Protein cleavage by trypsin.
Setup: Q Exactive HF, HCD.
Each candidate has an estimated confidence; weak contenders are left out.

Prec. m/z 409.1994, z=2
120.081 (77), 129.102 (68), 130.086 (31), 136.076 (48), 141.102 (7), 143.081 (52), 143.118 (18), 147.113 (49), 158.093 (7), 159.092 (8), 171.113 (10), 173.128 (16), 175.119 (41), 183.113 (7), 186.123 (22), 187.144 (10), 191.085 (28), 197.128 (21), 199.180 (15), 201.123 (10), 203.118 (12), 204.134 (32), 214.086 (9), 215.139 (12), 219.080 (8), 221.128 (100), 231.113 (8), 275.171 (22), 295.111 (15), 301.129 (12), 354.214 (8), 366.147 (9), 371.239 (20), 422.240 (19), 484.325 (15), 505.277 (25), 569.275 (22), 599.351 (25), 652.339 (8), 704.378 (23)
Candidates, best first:
- TFM(ox)FAGK (confidence 0.99)
Mods: oxidation on M3 | Formula: C38H56N8O10S | Error: +0.3 ppm | Matched intensity: 51% | Bond coverage: 5 of 6 | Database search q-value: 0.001 | Neutral mass: 816.384 Da | Stretches of unproven order: T1-F2
Interpreted peaks:
* 147.113 = y1+
* 204.134 = y2+
* 275.171 = y3+
* 422.240 = y4+
* 569.275 = y5+
* 129.102 = y1-H2O+
* 130.086 = y1-NH3+
* 186.123 = y2-H2O+
* 505.277 = y5-CH4SO+
* 231.113 = b2-H2O+
* 221.128 = a2+
* 366.147 = M(ox)FA internal
* 120.081 = imm(F)